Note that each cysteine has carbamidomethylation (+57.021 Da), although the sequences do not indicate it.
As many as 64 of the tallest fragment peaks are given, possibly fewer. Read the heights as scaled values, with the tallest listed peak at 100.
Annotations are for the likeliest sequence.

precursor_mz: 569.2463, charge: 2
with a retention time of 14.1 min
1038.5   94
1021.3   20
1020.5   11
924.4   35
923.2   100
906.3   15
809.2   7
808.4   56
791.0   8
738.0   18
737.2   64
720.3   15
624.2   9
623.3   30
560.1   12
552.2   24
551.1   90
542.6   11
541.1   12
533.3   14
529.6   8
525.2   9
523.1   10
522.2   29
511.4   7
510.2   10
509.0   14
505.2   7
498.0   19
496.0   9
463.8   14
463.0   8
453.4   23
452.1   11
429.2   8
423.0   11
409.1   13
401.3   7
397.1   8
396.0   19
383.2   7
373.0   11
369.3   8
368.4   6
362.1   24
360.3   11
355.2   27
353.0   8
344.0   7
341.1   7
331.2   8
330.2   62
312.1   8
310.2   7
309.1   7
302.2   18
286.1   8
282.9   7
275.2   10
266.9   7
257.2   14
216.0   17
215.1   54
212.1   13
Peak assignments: 215.1 -> b(2)+; 257.2 -> y(2)-H2O+; 275.2 -> y(2)+; 302.2 -> a(3)+; 312.1 -> b(3)-H2O+ or y(5)++; 330.2 -> b(3)+; 362.1 -> y(3)+; 369.3 -> y(6)++; 383.2 -> b(4)-H2O+; 401.3 -> b(4)+; 505.2 -> y(4)-NH3+; 522.2 -> y(4)+; 523.1 -> y(4)+ isotope; 560.1 -> p-H2O++; 623.3 -> y(5)+; 624.2 -> y(5)+ isotope; 720.3 -> y(6)-NH3+; 737.2 -> y(6)+; 738.0 -> y(6)+ isotope; 808.4 -> y(7)+; 923.2 -> y(8)+; 924.4 -> y(8)+ isotope; 1020.5 -> y(9)-H2O+; 1021.3 -> y(9)-NH3+; 1038.5 -> y(9)+
Best hit: VDDANTCSQK
Conf.: confident
PTMs: only the fixed ones | Elemental formula: C43H72N14O20S | Calculated monoisotopic mass: 1136.4768 Da | Error: +1.1 ppm | Explained intensity: 58% | Cleavages seen: 8 of 9 | Species: Bacillus subtilis

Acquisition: The specimen is from Bacillus subtilis subsp. subtilis NCIB 3610 = ATCC 6051 = DSM 10. Sample details: strain: NCIB 3610; material: pellicle biofilm cells; time: 28 h. The proteins had been digested by trypsin. Method used for fragmentation: HCD. Fragment tolerance: 0.5 m/z.